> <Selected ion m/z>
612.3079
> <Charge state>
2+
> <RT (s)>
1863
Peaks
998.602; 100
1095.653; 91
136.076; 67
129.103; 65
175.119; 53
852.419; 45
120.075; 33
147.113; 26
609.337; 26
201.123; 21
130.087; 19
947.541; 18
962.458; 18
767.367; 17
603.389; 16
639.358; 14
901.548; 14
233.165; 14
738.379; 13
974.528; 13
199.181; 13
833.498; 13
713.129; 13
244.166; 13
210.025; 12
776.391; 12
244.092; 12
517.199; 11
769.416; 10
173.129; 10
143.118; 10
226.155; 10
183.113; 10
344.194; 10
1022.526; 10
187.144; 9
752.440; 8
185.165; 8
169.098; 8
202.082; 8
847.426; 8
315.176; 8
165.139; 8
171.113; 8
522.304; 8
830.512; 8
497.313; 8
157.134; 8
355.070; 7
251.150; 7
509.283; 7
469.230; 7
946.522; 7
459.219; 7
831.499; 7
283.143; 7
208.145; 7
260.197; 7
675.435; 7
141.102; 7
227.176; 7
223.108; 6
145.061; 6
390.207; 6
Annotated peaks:
175.119 y1
522.304 y4
609.337 y5
738.379 y6
852.419 y7
1022.526 y9
145.061 b2
202.082 b3
Best hit: SGGGLNESFTVR
Assignment confidence: very high, 99%
Mods: none | Calculated monoisotopic mass: 1222.5942 Da | Mass error: +5.7 ppm | Intensity explained: 16% | Bonds covered: 7 of 11 | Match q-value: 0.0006 | Measured neutral mass: 1222.601 Da | Order not shown by the fragments: S1-G2, G4-L5, F9-V11

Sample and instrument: Cleaved with trypsin. The instrument in this experiment was Q Exactive.